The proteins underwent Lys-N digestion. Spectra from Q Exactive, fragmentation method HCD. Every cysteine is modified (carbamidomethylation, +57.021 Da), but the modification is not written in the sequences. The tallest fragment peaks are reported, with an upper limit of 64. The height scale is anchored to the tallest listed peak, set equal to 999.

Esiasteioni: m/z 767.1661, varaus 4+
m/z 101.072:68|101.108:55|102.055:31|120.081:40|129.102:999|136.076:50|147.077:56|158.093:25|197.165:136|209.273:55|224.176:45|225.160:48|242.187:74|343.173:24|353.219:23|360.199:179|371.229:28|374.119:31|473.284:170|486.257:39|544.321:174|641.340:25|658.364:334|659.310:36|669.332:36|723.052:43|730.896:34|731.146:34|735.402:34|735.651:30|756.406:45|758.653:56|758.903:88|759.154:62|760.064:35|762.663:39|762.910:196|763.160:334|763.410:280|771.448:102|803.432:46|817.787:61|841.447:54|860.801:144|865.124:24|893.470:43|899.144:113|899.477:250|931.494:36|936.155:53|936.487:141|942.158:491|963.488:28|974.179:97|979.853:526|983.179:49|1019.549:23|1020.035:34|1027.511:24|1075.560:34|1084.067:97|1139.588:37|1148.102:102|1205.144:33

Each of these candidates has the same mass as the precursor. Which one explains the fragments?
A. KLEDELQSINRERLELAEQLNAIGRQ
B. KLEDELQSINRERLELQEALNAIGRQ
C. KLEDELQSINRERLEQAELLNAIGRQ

A fits best.

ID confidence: 0.99
Peak annotations:
101.072	immonium Q
101.108	a1
102.055	immonium E
147.077	y1
224.176	b2-H2O
225.160	b2-NH3
242.187	b2
343.173	y3-NH3
353.219	b3-H2O
360.199	y3
371.229	b3
374.119	int EDE
473.284	y4
486.257	b4
544.321	y5
641.340	y6-NH3
658.364	y6
723.052	b18³⁺
762.663	precursor-H2O⁴⁺
762.910	precursor-NH3⁴⁺
763.160	precursor-NH3⁴⁺ M+1
763.410	precursor-NH3⁴⁺ M+2
771.448	y7
803.432	b20³⁺
817.787	y21³⁺
841.447	b21³⁺
860.801	y22³⁺
865.124	b22³⁺
899.144	y23³⁺
899.477	y23³⁺ M+1
942.158	y24³⁺
979.853	y25³⁺
1019.549	b17²⁺
1075.560	b18-NH3²⁺
1084.067	b18²⁺
1139.588	b19-NH3²⁺
1148.102	b19²⁺